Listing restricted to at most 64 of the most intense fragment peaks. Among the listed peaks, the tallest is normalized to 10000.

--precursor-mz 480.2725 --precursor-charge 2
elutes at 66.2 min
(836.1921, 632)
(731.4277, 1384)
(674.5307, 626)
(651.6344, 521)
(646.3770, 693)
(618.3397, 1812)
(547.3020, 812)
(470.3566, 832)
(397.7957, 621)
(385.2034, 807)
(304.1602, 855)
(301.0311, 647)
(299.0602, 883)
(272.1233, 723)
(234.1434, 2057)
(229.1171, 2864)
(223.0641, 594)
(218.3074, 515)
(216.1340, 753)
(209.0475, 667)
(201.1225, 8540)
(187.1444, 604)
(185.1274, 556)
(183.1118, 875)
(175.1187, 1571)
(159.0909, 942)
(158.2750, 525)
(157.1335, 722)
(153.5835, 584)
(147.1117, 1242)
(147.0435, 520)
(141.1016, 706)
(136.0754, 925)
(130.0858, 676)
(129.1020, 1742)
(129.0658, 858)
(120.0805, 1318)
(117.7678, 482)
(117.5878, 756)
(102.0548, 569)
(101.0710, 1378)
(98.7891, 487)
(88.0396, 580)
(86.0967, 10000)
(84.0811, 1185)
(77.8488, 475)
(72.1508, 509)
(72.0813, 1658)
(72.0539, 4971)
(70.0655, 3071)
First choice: DLLAEALSK - very high
Modifications: none | Monoisotopic mass: 958.5335 Da | Intensity explained: 54% | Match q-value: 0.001 | Protein: Acetoacetate metabolism regulatory protein AtoC (atoC, A0A0K2GEA7) | Position in protein: 19-27 | Taxon: Nitrospira moscoviensis | Stretches of unproven order: D1-L2, E5-L7
Identified fragments:
84.0811 imm(K-NH3)
86.0967 imm(L/I)
88.0396 a1
102.0548 imm(E)
129.1020 y1-H2O
130.0858 y1-NH3
147.1117 y1
157.1335 LA-CO internal
185.1274 LA internal
201.1225 a2
216.1340 y2-H2O
229.1171 b2
234.1434 y2
272.1233 AEA internal
385.2034 LAEA internal
547.3020 y5
618.3397 y6
731.4277 y7

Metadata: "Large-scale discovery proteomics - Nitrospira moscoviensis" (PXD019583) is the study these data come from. Species: Nitrospira moscoviensis. Experimental condition: run type: fraction series; strain: M-1; genome: NZ_CP011801.1; material: cells; medium: NOB mineral salts medium with nitrite; setting: membrane bioreactor, steady state; extract: soluble protein fraction, high pH reversed-phase fractionated; fraction: high pH fraction 3. Protease for the digest: trypsin. Acquired on Q Exactive.